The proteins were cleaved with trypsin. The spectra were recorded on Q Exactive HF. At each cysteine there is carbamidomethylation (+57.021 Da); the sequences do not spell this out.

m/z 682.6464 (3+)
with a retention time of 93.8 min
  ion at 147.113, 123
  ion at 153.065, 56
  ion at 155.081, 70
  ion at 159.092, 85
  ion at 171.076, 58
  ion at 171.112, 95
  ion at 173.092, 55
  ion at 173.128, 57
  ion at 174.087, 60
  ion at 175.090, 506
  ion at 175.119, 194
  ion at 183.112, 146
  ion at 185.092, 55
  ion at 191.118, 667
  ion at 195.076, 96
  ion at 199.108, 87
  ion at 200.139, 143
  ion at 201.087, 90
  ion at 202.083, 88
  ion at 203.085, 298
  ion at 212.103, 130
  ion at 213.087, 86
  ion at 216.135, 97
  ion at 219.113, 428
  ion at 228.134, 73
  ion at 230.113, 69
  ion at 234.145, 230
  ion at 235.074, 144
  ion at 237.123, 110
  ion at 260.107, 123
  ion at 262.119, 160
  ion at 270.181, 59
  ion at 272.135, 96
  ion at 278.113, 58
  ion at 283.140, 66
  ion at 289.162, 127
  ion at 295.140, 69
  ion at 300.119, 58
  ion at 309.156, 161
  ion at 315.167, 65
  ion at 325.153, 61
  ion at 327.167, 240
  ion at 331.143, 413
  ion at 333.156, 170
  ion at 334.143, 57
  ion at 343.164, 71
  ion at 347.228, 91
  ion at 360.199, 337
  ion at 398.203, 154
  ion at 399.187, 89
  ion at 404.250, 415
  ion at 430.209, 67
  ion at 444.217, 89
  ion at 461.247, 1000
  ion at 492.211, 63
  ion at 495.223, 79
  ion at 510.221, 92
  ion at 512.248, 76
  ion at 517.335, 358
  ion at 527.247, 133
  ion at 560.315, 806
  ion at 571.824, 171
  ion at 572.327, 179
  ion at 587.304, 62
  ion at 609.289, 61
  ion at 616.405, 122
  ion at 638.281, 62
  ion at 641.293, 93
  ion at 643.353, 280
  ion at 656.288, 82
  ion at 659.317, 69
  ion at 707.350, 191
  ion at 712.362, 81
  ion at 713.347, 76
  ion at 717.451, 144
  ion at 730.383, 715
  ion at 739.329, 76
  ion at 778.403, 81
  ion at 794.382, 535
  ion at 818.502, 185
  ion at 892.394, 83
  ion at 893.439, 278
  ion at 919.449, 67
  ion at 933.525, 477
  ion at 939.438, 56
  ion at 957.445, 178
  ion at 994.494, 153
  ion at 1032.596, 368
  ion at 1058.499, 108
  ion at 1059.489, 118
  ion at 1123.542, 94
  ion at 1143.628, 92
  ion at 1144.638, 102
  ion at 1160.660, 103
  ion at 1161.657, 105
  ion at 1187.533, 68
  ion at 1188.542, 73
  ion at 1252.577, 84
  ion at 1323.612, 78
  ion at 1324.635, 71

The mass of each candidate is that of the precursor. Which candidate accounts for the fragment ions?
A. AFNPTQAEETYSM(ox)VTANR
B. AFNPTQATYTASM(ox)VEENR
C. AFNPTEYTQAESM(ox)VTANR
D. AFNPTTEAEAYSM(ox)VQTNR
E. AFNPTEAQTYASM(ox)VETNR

A
Count of matched b and y ions: 14 for A, 6 for B, 10 for C, 5 for D and 6 for E.

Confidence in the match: 0.99
What each peak is: y4 (461.247); y5 (560.315); y7-CH4SO (730.383); a2 (191.118); y7 (794.382); b2 (219.113); y3 (360.199); y6-CH4SO (643.353); int. PTQ (327.167); y1 (175.119); y6 (707.350); y8 (957.445); b3 (333.156); int. PTQ-H2O (309.156); int. PTQA (398.203); y9-CH4SO (994.494); int. PTQAE (527.247); y2 (289.162); y9 (1058.499); y2-NH3 (272.135); y10-CH4SO (1123.542); y4-NH3 (444.217); y11-CH4SO (1252.577); int. PTQAEE (656.288); y12-CH4SO (1323.612); y10 isotope (1188.542); b6 (659.317); y10 (1187.533); b4 (430.209); int. SM(ox)V (334.143); y8-H2O (939.438)
Likely interfering peptide: AMQVDTTVLGLSK [z=2] - y1 (147.113); b2 (203.085); y2 (234.145); b3 (331.143); y3 (347.228); y4 (404.250); y5 (517.335); y6 (616.405); y7 (717.451); y8 (818.502); y9 (933.525); y10 (1032.596)